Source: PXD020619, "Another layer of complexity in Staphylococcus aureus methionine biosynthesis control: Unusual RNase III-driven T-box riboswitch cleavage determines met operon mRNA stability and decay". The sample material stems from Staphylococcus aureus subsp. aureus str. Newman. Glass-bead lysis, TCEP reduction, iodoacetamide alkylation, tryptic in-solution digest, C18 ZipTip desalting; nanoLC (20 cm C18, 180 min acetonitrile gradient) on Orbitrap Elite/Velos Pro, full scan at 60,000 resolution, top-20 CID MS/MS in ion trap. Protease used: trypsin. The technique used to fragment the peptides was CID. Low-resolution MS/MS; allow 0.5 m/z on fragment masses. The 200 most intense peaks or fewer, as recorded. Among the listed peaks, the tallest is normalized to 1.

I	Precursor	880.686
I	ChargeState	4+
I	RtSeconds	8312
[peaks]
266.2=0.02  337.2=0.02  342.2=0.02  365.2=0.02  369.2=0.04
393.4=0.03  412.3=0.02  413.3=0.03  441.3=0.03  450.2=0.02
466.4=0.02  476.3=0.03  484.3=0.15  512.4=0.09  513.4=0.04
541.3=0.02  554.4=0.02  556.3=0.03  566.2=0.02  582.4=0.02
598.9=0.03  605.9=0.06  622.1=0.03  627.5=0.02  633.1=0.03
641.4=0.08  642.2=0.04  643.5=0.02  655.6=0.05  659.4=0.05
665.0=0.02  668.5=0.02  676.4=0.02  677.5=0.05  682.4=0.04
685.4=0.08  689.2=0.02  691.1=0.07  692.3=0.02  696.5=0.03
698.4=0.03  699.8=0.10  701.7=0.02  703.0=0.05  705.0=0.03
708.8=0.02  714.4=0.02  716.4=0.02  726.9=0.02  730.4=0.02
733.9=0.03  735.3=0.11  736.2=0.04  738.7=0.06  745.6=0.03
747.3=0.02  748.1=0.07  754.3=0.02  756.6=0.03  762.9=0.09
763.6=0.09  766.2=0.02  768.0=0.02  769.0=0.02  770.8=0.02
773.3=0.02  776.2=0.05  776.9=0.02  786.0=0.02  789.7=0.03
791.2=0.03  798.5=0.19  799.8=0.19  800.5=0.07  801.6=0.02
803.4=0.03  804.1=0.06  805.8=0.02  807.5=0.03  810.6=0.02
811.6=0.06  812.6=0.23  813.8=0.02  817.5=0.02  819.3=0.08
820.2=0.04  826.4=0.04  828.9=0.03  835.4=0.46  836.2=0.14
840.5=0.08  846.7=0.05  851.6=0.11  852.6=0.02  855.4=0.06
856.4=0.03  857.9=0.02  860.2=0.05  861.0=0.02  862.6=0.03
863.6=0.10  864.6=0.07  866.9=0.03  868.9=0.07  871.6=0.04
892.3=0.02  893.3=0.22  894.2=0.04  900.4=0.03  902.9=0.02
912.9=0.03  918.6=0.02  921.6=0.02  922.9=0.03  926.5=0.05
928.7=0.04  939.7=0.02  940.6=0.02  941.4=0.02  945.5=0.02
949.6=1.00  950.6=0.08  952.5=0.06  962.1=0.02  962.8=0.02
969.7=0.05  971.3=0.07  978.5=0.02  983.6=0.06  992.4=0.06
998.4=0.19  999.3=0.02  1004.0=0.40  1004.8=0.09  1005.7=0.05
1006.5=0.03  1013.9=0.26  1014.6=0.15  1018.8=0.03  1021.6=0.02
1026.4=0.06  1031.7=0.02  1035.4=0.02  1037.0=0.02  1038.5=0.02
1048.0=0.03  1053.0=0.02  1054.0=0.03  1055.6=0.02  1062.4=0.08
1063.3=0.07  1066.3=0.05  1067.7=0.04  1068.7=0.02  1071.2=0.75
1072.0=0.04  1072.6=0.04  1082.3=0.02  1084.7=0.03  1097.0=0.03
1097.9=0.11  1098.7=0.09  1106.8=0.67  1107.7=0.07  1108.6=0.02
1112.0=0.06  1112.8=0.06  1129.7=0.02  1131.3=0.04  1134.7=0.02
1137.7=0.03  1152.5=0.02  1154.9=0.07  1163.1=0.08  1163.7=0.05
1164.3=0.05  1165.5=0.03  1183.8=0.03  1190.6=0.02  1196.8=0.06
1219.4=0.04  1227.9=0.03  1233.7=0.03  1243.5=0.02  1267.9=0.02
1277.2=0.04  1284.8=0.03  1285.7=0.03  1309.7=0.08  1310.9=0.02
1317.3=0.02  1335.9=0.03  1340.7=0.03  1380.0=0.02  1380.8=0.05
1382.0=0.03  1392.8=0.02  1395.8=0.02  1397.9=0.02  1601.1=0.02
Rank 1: FK(+8)EVPELTDEIANELDAEANTVNEYK(+8)ENLR(+10)
Posterior probability: 0.99
Mods: a heavy SILAC label on K2, a heavy SILAC label on K26 and a heavy SILAC label on R30 | Chemical formula: C133[13C]18H237N31[15N]8O56 | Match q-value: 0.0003 | Protein: Trigger factor (tig, A0A0U1MN09) | Position in protein: 244-273 | Precursor neutral mass: 3518.715 Da | Residues whose order the peaks leave open: F1-E3, P5-L7, T8-D9, A12-N13, E14-D16, N20-E24, K26-R30
Identified fragments: 413.3 b3, 484.3 a4, 512.4 b4, 513.4 b4 isotope, 677.5 y5, 699.8 y11++, 735.3 y12++, 799.8 y13++, 812.6 b14++ or y21-H2O+++, 835.4 y14++, 840.5 y6, 851.6 b7, 852.6 b7 isotope, 1013.9 y17++, 1062.4 b19++, 1067.7 b9, 1068.7 b9 isotope, 1196.8 b10, 1309.7 b11, 1310.9 b11 isotope